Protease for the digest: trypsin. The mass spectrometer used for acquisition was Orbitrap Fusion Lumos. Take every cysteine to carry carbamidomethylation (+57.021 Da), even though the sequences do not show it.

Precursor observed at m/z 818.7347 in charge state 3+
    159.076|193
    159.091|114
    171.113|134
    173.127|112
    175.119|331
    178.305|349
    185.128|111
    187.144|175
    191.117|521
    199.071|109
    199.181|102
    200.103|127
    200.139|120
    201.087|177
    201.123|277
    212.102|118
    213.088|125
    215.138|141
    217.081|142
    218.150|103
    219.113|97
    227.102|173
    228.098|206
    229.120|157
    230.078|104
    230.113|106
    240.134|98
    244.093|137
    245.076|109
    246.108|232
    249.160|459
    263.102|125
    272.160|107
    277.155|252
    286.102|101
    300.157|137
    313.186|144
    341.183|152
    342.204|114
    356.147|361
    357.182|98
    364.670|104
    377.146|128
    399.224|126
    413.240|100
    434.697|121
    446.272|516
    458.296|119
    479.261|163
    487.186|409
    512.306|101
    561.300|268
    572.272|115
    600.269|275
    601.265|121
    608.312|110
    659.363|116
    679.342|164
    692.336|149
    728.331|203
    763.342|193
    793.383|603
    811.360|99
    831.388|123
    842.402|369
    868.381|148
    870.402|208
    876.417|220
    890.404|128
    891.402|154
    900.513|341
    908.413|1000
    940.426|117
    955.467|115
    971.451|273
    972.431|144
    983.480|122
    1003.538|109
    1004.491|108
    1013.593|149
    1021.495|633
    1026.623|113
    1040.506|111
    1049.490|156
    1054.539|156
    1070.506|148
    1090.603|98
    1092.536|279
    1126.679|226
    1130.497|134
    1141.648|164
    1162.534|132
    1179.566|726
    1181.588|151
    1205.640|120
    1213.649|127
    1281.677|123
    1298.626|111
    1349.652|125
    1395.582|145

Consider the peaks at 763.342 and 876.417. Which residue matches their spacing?
Gap: 113.075 | Match: leucine or isoleucine (L/I) | Residue mass: 113.084

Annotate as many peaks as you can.
y1 +R	175.12
y4 +SIA	446.27
y5 +N[Deamidated]	561.30
y6 +M	692.34
y7 +T	793.38
y8 +D	908.41
y9 +I	1021.50
y10 +A	1092.54
y11 +S	1179.57
b2 +IY	277.16
b6	763.34
b7 +I	876.42
b10 +QTG	1162.53
y8-H2O	890.40
a2	249.16
internal-TGI	272.16
internal-AID	300.16
internal-PEE	356.15
internal-PEEM	487.19
internal-PEEMI	600.27
internal-PEEMIQ	728.33

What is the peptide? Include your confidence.
1) IYPEEMIQTGISAIDTMN[Deamidated]SIAR | 99%

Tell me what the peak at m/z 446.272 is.
For m/z 446.272, the assignment is y4: the last 4 residues (SIAR), charge 1+.

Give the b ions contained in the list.
b2, b6, b7 and b10.

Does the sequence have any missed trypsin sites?
Count: 0.